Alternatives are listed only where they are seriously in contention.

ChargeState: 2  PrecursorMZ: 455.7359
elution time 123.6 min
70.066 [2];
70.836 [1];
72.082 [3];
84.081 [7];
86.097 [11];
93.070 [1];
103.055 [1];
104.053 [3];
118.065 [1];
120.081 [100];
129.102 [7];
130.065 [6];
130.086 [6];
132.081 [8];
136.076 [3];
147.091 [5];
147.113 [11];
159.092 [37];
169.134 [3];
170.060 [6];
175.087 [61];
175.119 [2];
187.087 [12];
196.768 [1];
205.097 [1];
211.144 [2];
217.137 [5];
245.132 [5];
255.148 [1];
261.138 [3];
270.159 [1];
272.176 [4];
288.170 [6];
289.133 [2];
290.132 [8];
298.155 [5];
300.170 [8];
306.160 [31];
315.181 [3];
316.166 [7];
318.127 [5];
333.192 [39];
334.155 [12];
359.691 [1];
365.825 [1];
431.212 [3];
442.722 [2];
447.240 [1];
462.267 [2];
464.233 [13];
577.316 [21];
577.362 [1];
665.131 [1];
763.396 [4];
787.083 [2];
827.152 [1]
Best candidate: KGFMWNK
Probability: 45%
Not ruled out: anything else (confidence 55%)
Peak assignments: 120.08 [immonium F], 333.19 [b3], 159.09 [immonium W], 464.23 [b4], 147.11 [y1], 290.13 [int(MW-CO)], 316.17 [b3-NH3], 129.10 [y1-H2O], 84.08 [immonium K-NH3], 130.09 [y1-NH3], 318.13 [int(MW)], 315.18 [b3-H2O], 104.05 [immonium M], 447.24 [y3], 205.10 [int(GF)]

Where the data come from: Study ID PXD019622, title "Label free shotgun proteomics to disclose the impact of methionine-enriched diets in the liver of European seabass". organism=Dicentrarchus labrax. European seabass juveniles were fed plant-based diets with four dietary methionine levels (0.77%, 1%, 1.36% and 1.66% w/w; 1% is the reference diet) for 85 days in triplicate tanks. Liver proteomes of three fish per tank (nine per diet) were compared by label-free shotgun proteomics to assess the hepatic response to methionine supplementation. For digestion, trypsin was used. The instrument was Q Exactive.